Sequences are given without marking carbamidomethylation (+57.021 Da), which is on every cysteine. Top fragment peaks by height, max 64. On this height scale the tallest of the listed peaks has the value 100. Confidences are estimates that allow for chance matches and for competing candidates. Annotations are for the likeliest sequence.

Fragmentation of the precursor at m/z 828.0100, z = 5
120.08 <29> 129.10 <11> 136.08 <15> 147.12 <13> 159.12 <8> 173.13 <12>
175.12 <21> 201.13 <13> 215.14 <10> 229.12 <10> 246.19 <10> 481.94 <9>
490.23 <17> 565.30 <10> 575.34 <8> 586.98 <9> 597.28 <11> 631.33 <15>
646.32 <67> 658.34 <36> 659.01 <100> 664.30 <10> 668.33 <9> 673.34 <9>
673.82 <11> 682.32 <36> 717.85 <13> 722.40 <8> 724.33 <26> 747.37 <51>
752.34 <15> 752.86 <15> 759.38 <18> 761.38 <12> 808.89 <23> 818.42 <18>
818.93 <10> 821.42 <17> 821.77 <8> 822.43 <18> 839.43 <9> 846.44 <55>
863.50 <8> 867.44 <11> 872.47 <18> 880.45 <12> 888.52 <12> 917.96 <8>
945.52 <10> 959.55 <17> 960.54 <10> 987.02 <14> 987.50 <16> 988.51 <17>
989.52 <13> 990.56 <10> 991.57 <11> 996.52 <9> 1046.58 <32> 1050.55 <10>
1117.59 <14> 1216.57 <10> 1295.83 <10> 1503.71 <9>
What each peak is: 175.12 y1 | 490.23 y4 | 646.32 y6 | 747.37 y7 | 846.44 y8 | 1046.58 y10 | 1117.59 y11 | 917.96 y17++ | 120.08 imm(F)
Putative peptide: [+42.0106]-KADIGIAMGISGSDVSKQAADMILLDDNFASIVTGVEEGR
Probability: 0.55
Observed mass: 4135.014 Da

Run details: Derived from Homo sapiens. Digested with trypsin. Fragmentation used: HCD.